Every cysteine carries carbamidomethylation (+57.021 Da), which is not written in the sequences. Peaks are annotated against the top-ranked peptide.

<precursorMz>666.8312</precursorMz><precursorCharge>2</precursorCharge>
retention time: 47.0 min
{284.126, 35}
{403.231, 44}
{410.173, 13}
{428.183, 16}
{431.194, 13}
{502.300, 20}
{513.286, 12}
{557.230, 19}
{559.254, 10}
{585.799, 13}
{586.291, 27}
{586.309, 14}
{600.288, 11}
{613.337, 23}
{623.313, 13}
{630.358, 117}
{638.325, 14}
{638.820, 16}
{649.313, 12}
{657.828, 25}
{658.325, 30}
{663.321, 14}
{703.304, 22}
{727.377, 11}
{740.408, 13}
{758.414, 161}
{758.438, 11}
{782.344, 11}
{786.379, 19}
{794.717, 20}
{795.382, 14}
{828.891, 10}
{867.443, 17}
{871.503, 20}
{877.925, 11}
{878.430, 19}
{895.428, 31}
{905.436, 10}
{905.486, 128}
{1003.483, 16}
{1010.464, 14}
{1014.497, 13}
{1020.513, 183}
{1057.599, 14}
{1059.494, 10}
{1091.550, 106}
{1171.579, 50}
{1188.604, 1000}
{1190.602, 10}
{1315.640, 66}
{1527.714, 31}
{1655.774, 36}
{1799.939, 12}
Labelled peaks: 403.23: y3 | 502.30: y4 | 630.36: y5 | 758.41: y6 | 905.49: y7 | 1020.51: y8 | 1091.55: y9 | 1188.60: y10 | 638.33: y11++ | 428.18: b5 | 703.30: b7 | 613.34: y5-NH3 | 740.41: y6-H2O | 1003.48: y8-NH3 | 1171.58: y10-NH3 | 585.80: y10-H2O++ | 586.29: y10-NH3++ | 410.17: b5-H2O | 657.83: precursor-H2O++ | 658.33: precursor-NH3++ | 284.13: internal-PAD | 431.19: internal-PADF | 559.25: internal-PADFQ
Matches:
* GSPADFQQVIDR, very strong
Mass error: +0.7 ppm | Share of listed intensity explained: 80% | Bonds covered: 9 of 11 | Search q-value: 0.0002 | Precursor neutral mass: 1331.648 Da | Order taken from the database: I10-R12

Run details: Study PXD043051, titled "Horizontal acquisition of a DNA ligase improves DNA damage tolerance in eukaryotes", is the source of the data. The sample analysed here came from Adineta vaga. Recorded for this sample: material: whole animal soluble protein extract. The protein sample was treated with trypsin for digestion. The data come from timsTOF Pro.